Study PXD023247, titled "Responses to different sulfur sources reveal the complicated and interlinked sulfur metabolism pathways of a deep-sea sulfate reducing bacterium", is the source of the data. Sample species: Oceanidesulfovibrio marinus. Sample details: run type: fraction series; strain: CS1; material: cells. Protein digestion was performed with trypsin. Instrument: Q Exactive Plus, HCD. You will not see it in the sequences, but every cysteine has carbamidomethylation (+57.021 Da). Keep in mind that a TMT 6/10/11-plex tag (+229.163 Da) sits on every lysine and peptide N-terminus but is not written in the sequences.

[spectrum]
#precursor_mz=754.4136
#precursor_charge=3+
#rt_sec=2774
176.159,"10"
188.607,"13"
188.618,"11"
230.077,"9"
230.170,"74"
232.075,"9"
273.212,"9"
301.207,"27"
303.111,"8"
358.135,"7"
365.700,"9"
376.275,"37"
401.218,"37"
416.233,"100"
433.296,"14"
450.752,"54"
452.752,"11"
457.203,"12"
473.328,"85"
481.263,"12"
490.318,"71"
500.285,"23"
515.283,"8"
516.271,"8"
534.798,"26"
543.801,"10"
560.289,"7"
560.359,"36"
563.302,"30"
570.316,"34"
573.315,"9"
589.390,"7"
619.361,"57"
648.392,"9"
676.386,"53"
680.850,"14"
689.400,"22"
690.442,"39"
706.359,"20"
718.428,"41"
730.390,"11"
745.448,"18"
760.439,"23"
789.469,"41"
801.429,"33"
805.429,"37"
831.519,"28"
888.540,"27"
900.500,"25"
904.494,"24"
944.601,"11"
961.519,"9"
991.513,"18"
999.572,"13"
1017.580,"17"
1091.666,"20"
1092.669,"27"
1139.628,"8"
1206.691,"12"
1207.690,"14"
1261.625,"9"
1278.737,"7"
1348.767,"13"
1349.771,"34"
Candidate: SGADGIAVVSAICAAESPK
Conf.: near certain, 99%
Calculated monoisotopic mass: 2260.2139 Da
Precursor mass error: +2.3 ppm
Bond coverage: 11 of 18
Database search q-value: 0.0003
Organism: Oceanidesulfovibrio marinus
Measured neutral mass: 2260.219 Da
Ion assignments:
376.275 → y1 +K
473.328 → y2 +P
560.359 → y3 +S
689.400 → y4 +E
760.439 → y5 +A
991.513 → y7 +CA
560.289 → b4
730.390 → b6 +GI
801.429 → b7 +A
900.500 → b8 +V
999.572 → b9 +V
543.801 → y8-H2O++
1139.628 → b11-H2O
303.111 → internal CAA
230.170 → intact tag
Apparently also in the isolation window: ADFLLVEGGK [z=2] - b2 416.233, y2 433.296, y3 490.318, b3 563.302, y4 619.361, b4 676.386, y5 718.428, b5 789.469, b6 888.540, y7 944.601, b7 1017.580, y8 1091.666, y9 1206.691